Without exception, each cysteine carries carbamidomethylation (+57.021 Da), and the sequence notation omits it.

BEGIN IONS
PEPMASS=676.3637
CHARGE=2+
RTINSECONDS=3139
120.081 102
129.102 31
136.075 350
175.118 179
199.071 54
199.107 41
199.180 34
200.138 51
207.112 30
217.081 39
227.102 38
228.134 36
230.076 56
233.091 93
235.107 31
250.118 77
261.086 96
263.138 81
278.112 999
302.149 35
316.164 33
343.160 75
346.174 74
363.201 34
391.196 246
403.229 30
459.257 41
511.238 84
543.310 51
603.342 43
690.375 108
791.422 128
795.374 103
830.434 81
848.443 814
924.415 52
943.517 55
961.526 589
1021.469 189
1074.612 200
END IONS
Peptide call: YNILGTSTVLDR, probability 99%
Mods: none
Error: -1.1 ppm
Bond coverage: 8 of 11
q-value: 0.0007
Stretches of unproven order: Y1-N2, T8-V9, L10-D11
Identified fragments: 175.118 y1, 403.229 y3, 603.342 y5, 690.375 y6, 791.422 y7, 848.443 y8, 961.526 y9, 1074.612 y10, 278.112 b2, 391.196 b3, 830.434 y8-H2O, 943.517 y9-H2O, 261.086 b2-NH3, 250.118 a2, 363.201 a3, 200.138 internal NI-CO, 228.134 internal NI, 136.075 imm Y

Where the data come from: Species sampled: Actinia fragacea. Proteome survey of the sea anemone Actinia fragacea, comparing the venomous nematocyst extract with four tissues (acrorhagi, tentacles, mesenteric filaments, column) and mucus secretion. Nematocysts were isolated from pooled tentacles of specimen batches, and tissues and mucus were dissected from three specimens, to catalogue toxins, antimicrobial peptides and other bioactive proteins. Experimental condition: extract: SDT buffer protein extract, trypsin digest. The digesting enzyme was trypsin. Precursors were fragmented using HCD; instrument: Q Exactive HF.